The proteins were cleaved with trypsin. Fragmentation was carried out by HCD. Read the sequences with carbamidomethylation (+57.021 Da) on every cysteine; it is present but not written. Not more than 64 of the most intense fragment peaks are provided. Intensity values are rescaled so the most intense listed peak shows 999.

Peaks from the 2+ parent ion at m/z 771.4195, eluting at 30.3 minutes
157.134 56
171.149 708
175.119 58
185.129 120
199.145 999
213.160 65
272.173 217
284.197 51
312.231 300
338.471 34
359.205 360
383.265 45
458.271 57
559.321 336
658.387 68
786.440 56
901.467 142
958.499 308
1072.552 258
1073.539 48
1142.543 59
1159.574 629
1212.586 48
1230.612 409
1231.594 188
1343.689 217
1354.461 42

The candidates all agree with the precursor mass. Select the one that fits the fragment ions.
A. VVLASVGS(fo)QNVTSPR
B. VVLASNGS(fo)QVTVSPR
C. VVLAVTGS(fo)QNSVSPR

The answer is VVLASNGS(fo)QVTVSPR, option B.

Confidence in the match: strong, 90%
Annotated peaks:
175.12  y_1
272.17  y_2
359.21  y_3
458.27  y_4
559.32  y_5
658.39  y_6
786.44  y_7
901.47  y_8
958.50  y_9
1072.55  y_10
1159.57  y_11
1230.61  y_12
1343.69  y_13
199.15  b_2
312.23  b_3
383.27  b_4
1142.54  y_11-NH3
1212.59  y_12-H2O
171.15  a_2
157.13  internal-LA-CO
185.13  internal-LA
213.16  internal-VL
284.20  internal-VLA